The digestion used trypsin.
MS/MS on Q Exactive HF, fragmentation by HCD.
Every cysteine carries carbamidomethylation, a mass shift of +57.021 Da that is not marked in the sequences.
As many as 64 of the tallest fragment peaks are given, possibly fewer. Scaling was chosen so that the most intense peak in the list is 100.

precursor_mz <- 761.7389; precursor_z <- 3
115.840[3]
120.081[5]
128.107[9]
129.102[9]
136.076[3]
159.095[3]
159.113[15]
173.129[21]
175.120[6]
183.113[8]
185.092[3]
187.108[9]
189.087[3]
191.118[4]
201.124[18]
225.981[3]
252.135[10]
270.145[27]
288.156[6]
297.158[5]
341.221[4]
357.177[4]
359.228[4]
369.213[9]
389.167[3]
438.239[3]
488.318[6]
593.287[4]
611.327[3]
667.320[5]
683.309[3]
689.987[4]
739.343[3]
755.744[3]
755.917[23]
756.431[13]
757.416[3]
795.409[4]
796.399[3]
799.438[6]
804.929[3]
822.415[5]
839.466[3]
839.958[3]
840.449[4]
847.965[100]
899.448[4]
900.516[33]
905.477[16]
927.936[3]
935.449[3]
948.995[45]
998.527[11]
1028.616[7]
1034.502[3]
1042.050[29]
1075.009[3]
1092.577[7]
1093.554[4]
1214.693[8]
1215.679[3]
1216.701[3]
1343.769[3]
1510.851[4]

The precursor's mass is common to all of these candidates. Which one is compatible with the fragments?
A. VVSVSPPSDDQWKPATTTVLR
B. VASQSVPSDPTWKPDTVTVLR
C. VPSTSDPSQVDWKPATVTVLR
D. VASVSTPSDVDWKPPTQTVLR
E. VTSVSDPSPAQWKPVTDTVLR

Choice E, VTSVSDPSPAQWKPVTDTVLR. How many b and y ions does each candidate match? 3 for A, 6 for B, 3 for C, 3 for D and 16 for E.

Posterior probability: 99%
Fragment matches: y1 at 175.120; y4 at 488.318; y8 at 900.516; y9 at 1028.616; y10 at 1214.693; y13 at 1510.851; y13^2 at 755.917; y14^2 at 799.438; y15^2 at 847.965; y16^2 at 905.477; y17^2 at 948.995; y18^2 at 998.527; y19^2 at 1042.050; y20^2 at 1092.577; b2 at 201.124; b3 at 288.156; b2-18 at 183.113; b3-18 at 270.145; b4-18 at 369.213; a2 at 173.129; parent-18^3 at 755.744; int(SV-28) at 159.113; int(PS) at 185.092; int(SV) at 187.108; int(TS) at 189.087; int(PAQ) at 297.158; int(SVSD) at 389.167; int(PAQWK) at 611.327; int(PSPAQW) at 667.320